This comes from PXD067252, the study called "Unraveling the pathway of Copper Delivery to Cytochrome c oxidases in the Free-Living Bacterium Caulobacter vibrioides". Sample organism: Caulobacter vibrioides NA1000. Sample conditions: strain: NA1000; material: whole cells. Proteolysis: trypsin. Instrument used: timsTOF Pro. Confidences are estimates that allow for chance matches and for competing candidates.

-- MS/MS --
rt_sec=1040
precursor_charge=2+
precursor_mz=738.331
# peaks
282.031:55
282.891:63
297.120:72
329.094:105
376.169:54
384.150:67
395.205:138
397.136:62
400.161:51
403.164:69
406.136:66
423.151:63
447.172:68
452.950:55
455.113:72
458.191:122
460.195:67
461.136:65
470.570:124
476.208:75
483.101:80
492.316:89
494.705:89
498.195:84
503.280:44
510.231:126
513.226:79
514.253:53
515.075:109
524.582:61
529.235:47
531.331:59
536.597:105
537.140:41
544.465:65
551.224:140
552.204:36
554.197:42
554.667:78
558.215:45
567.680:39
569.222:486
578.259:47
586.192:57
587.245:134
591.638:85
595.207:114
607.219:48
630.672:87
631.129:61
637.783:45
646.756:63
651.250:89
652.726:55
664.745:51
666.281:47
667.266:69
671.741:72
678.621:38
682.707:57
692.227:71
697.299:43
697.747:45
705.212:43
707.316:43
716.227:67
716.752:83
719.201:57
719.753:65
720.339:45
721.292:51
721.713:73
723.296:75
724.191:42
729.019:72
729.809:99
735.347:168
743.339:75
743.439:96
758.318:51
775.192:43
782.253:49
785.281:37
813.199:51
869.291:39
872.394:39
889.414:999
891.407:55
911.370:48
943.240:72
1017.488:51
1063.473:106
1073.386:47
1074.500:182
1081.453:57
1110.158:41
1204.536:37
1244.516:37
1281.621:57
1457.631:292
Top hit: ANSEGQPGPQDYGR
Probability: 0.99
Runners-up: n/a
Modified residues: none | Calculated mass: 1474.6437 Da | Matched intensity: 28% | Cleavages seen: 7 of 13 | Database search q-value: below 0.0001 | From protein: Xylan alpha-1,2-glucuronidase (CCNA_02902, A0A0H3CDD7) | Residues: 299-312 | Observed mass: 1474.647 Da | Order not fixed by the main ion series: A1-E4, P7-G8, P9-Q10, G13-R14
Ions assigned:
384.150  b4-H2O
395.205  y3
510.231  y4
529.235  y10-NH3++
587.245  b6
666.281  b7-H2O
667.266  b7-NH3
723.296  b8-H2O
729.809  p-NH3++
735.347  y6
872.394  y8-NH3
889.414  y8
1017.488  y9
1074.500  y10
1081.453  b11
1244.516  b12